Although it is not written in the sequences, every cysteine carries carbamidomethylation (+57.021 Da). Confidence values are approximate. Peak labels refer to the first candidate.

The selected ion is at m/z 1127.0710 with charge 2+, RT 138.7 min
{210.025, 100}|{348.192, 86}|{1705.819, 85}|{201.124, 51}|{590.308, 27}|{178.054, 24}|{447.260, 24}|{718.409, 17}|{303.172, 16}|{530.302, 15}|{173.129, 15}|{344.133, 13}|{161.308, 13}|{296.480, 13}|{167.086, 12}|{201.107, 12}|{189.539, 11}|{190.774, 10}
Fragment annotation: 590.308 = y5; 718.409 = y6 +K; 1705.819 = y14; 201.124 = b2 +SL; 348.192 = b3 +F; 447.260 = b4 +V; 530.302 = b5-H2O; 173.129 = a2
Likeliest peptide: SLFVTPMDMWLDVKGMQVR
Estimated confidence: very likely
PTMs: none
Elemental formula: C101H161N25O27S3
Mass error: +5.3 ppm
Intensity explained: 59%
Bond coverage: 6 of 18
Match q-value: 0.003
From protein: Uncharacterized protein (LtaPh_2706400, A0A640KK59)
Position in protein: 844-862
Organism: Leishmania tarentolae
Order not shown by the fragments: S1-L2, P6-V13, G15-R19

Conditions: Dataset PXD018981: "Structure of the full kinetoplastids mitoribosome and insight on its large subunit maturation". Species listed for the study: Leishmania tarentolae and Trypanosoma cruzi cruzi. Proteolysis: trypsin. The fragmentation method was HCD, and the measurements were made on Q Exactive.